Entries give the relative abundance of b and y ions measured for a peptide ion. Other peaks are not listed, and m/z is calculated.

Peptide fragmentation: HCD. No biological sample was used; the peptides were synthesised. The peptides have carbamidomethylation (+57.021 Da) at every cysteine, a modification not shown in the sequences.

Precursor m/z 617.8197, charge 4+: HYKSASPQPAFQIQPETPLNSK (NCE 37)
(147.113 40) y1
(234.145 41) y2
(301.130 17) b2
(348.188 35) y3
(394.711 7) y7++
(429.224 6) b3
(443.237 17) y8++
(448.223 7) b12+++
(450.222 65) b8++
(461.272 7) y4
(498.749 9) b9++
(534.267 74) b10++
(558.325 93) y5
(587.294 7) b5
(607.801 39) b11++
(659.372 34) y6
(671.831 29) b12++
(674.326 14) b6
(723.383 7) y20+++
(771.378 94) b7
(788.415 23) y7
(885.468 100) y8
(899.437 35) b8
(996.490 16) b9

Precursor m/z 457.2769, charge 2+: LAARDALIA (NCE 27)
(185.128 2) b2
(203.139 10) y2
(299.669 2) b6++
(356.211 3) b7++
(412.267 1) b4
(412.753 1) b8++
(527.294 1) b5
(598.331 11) b6
(658.388 1) y6
(711.415 100) b7
(729.425 4) y7
(800.462 2) y8
(824.499 9) b8

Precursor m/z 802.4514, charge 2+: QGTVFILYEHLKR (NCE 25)
(175.119 31) y1
(287.135 22) b3
(303.214 8) y2
(386.203 15) b4
(416.298 11) y3
(533.272 10) b5
(553.357 21) y4
(609.853 14) y9++
(646.356 7) b6
(659.388 8) y10++
(682.399 24) y5
(709.911 18) y11++
(738.422 11) y12++
(845.463 79) y6
(958.547 100) y7
(1071.631 62) y8
(1218.699 88) y9
(1317.768 26) y10
(1418.815 10) y11
(1429.784 13) b12